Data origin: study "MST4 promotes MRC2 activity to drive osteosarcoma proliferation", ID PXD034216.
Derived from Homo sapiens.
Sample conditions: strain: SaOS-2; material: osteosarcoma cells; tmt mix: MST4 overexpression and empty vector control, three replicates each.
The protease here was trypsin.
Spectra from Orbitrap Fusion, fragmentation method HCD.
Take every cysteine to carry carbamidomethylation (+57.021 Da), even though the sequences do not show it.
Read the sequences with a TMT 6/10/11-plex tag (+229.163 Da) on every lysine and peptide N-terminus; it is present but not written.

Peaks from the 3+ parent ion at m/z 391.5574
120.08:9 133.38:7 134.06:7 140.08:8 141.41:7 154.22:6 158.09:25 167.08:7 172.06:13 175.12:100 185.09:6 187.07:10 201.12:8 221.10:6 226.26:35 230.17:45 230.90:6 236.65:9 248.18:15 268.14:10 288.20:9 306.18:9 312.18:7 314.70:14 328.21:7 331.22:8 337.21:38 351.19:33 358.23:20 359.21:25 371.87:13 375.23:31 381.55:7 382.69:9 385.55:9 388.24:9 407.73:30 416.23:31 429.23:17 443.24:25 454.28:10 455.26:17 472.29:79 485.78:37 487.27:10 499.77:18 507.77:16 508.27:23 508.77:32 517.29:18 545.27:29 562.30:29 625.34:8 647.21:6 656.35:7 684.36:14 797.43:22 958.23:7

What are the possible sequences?
EGERPSLR, secure

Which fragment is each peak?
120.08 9 unassigned
133.38 7 unassigned
134.06 7 unassigned
140.08 8 unassigned
141.41 7 unassigned
154.22 6 unassigned
158.09 25 y1-NH3
167.08 7 int(PS-H2O)
172.06 13 unassigned
175.12 100 y1
185.09 6 int(PS)
187.07 10 int(GE)
201.12 8 int(SL)
221.10 6 unassigned
226.26 35 unassigned
230.17 45 intact tag
230.90 6 unassigned
236.65 9 y4²⁺
248.18 15 unassigned
268.14 10 unassigned
288.20 9 y2
306.18 9 y5-NH3²⁺
312.18 7 unassigned
314.70 14 y5²⁺
328.21 7 unassigned
331.22 8 a1
337.21 38 unassigned
351.19 33 b4²⁺
358.23 20 unassigned
359.21 25 b1
371.87 13 unassigned
375.23 31 y3
381.55 7 unassigned
382.69 9 unassigned
385.55 9 p-H2O³⁺
388.24 9 a2
407.73 30 y7²⁺
416.23 31 b2
429.23 17 unassigned
443.24 25 b6²⁺
454.28 10 y4-H2O
455.26 17 y4-NH3
472.29 79 y4
485.78 37 unassigned
487.27 10 unassigned
499.77 18 unassigned
507.77 16 unassigned
508.27 23 unassigned
508.77 32 unassigned
517.29 18 a3
545.27 29 b3
562.30 29 unassigned
625.34 8 unassigned
647.21 6 unassigned
656.35 7 unassigned
684.36 14 b4-NH3
797.43 22 y7-NH3
958.23 7 unassigned

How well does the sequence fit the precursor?
The error is -0.7 ppm, given a calculated m/z of 391.5577.

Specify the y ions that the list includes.
y1, y2, y3, y4, y5 and y7.